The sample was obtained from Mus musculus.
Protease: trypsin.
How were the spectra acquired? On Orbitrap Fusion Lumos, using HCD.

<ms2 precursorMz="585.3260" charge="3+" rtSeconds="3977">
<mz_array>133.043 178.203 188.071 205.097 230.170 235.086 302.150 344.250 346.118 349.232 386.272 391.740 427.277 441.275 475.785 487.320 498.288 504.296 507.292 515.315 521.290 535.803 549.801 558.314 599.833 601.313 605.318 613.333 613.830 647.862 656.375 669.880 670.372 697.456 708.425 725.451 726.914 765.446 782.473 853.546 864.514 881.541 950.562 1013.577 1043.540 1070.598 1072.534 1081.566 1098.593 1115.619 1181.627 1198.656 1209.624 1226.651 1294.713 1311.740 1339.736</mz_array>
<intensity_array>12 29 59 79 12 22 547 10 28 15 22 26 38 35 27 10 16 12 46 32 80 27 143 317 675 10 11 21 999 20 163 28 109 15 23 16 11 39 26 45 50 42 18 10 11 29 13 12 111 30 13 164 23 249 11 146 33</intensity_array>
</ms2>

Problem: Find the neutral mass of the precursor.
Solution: 1752.956 Da; that is (m/z − 1.00728) times 3.

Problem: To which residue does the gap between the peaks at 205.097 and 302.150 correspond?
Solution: The two peaks differ by 97.053; this matches proline (P), residue mass 97.053.

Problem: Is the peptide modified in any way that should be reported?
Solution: Yes, the peptide is modified: a TMT 6/10/11-plex tag on the N-terminus and carbamidomethylation on C7.

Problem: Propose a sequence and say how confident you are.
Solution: {"[TMT6plex]-REPIGVC[Carbamidomethyl]GQIIPW": "99%"}

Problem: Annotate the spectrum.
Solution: 613.83 b9²⁺, 302.15 y2, 1226.65 b9, 1198.66 a9, 656.38 y5, 1311.74 a10, 549.80 b8²⁺, 1098.59 b8, 670.37 b10²⁺, 521.29 b7²⁺, 205.10 y1, 864.51 b6-NH3, 853.55 a6, 881.54 b6, 765.45 b5-NH3, 441.28 b6²⁺, 1339.74 b10, 515.32 b2, 1070.60 a8, 346.12 internal C[Carbamidomethyl]GQ, 391.74 b5²⁺, 782.47 b5, 708.43 b4-NH3, 1209.62 b9-NH3, 386.27 b1, 725.45 b4, 498.29 b2-NH3, 697.46 a4, 133.04 immonium C(cam), 230.17 cleaved tag, 1081.57 b8-NH3, 726.91 b11²⁺, 605.32 b9-NH3²⁺, 487.32 a2

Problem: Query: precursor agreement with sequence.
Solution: Error +0.8 ppm vs. calculated m/z 585.3255.